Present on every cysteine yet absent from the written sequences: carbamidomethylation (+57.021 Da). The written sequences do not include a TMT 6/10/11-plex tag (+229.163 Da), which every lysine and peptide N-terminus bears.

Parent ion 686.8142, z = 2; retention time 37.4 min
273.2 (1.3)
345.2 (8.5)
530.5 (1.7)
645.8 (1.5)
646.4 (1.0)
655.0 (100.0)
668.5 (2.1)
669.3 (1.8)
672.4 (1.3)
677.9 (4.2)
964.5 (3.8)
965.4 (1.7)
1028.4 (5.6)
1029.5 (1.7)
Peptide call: DPSSSSSM(+15.99)SSR (60%)
Observed mass: 1371.614 Da
Fragment matches:
| m/z | ion |
|---|---|
| 345.2 | b1 |
| 677.9 | p-H2O(2+) |
| 1028.4 | y10 |
| 1029.5 | y10 iso1 |

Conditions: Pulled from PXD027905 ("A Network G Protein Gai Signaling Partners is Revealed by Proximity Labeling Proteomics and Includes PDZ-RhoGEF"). The sample was sourced from Homo sapiens. The digesting enzyme was trypsin. Fragmentation by CID; spectra measured on Orbitrap Fusion. Fragment masses are of low resolution, good to about 0.5 m/z.